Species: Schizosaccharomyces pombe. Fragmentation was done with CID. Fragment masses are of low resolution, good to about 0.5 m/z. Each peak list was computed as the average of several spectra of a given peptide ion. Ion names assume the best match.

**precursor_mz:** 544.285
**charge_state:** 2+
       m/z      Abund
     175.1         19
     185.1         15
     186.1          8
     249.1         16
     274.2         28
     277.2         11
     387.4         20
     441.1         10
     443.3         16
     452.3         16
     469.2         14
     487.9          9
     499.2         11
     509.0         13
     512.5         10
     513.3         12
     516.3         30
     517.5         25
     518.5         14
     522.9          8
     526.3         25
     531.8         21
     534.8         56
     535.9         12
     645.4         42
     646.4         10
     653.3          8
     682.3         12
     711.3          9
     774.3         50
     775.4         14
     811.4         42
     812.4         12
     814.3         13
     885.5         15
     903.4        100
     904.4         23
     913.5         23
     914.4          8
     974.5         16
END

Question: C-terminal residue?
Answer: Arginine, symbol R.

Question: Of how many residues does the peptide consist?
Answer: Peptide length = 9 residues.

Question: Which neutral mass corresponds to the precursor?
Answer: With 1.00728 as the proton mass, (m/z − 1.00728) × 2 = 1086.555 Da.

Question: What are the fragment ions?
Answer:
y1 175.1
b2 185.1
y2 274.2
y3 387.4
b4 443.3
y7++ 452.3
y8++ 487.9
y4 516.3
parent-H2O++ 534.8
y5 645.4
y5 13C 646.4
y6 774.3
y6 13C 775.4
b7 814.3
a8 or y7-H2O 885.5
y7 903.4
y7 13C 904.4
b8 913.5
b8 13C 914.4
y8 974.5

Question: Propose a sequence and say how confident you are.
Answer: LAEEEELVR (prob. 0.99)

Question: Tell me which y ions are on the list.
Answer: y1, y2, y3, y4, y5, y6, y7 and y8.

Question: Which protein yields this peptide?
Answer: Cullin-1 (cul1, O13790), residues 261 to 269.

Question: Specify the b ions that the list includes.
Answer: b2, b4, b7 and b8.

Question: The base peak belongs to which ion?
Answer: The ion y7 accounts for m/z 903.4: the last 7 residues (EEEELVR), charge 1+.